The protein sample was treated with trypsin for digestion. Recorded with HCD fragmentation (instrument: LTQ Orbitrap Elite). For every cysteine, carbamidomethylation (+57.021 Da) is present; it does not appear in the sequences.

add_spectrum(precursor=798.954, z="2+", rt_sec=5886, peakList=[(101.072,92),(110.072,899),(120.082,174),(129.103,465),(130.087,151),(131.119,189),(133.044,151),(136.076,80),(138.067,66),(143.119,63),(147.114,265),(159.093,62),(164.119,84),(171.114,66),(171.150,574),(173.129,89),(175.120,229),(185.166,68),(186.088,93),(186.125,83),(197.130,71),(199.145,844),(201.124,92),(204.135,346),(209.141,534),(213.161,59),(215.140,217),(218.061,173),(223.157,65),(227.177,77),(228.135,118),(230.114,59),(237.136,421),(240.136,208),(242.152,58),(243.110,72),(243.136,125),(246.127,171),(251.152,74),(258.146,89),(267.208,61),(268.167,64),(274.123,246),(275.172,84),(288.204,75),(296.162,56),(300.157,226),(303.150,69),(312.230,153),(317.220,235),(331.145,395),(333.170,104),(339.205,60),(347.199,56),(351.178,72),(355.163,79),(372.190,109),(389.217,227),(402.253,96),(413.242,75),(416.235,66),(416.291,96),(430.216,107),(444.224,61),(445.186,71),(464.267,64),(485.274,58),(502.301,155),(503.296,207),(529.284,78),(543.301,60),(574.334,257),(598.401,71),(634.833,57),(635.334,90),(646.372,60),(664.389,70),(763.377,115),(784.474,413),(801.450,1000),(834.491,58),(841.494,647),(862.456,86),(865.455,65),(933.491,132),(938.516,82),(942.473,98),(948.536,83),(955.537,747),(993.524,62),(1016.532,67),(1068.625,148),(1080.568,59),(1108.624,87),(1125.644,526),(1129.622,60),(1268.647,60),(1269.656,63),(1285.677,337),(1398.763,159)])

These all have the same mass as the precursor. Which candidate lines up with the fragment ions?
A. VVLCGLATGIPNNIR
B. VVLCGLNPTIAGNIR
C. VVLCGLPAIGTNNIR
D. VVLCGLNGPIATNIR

D, that is, VVLCGLNGPIATNIR.

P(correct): 99%
Ions assigned: immonium C(cam) = 133.044; a2 = 171.150; y1 = 175.120; b2 = 199.145; internal GPI = 268.167; y2 = 288.204; b3 = 312.230; internal LCG = 331.145; internal GPIA = 339.205; y3 = 402.253; internal VLCG = 430.216; internal CGLN = 445.186; y4 = 503.296; b5 = 529.284; y5 = 574.334; y12-NH3²⁺ = 634.833; y7 = 784.474; y8 = 841.494; y9-NH3 = 938.516; y9 = 955.537; y10 = 1068.625; y11-NH3 = 1108.624; y11 = 1125.644; y12-NH3 = 1268.647; y12-NH3 isotope = 1269.656; y12 = 1285.677; y13 = 1398.763